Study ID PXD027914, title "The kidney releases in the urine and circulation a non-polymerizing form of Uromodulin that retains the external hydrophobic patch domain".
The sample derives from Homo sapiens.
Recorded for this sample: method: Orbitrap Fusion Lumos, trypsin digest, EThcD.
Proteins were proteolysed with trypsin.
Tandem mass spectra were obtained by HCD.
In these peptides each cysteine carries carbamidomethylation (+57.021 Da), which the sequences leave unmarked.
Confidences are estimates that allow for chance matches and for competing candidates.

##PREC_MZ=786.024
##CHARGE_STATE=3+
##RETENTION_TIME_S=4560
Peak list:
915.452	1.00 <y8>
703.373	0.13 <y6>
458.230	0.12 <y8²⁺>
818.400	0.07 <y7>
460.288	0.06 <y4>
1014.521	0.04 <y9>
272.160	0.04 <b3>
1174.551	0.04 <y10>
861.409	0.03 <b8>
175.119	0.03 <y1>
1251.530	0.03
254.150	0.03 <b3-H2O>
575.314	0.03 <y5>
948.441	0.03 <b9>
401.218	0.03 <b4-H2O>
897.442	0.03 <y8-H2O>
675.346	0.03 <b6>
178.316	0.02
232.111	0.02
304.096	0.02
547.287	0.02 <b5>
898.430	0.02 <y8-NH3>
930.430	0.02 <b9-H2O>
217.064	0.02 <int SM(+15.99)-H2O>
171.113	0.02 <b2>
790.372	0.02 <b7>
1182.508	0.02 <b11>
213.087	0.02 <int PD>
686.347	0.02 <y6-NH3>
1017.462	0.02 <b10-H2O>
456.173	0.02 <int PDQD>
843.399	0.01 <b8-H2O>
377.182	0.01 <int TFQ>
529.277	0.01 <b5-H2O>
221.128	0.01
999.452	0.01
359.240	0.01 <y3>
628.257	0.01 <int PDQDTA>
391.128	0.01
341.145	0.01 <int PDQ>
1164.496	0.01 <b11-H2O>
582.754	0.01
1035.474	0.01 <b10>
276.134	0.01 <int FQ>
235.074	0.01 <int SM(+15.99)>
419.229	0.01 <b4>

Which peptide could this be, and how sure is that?
GLTFQQN(+0.98)ASSM(+15.99)CVPDQDTAIR (firm, 98%)

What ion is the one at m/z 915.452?
That peak, m/z 915.452, is y8: the last 8 residues (PDQDTAIR), charge 1+.

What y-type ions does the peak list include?
y1, y3, y4, y5, y6, y7, y8, y9 and y10.

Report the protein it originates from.
Immunoglobulin heavy constant mu (IGHM, P01871), residues 203 to 223 (not unique: other genes encoding it, 1).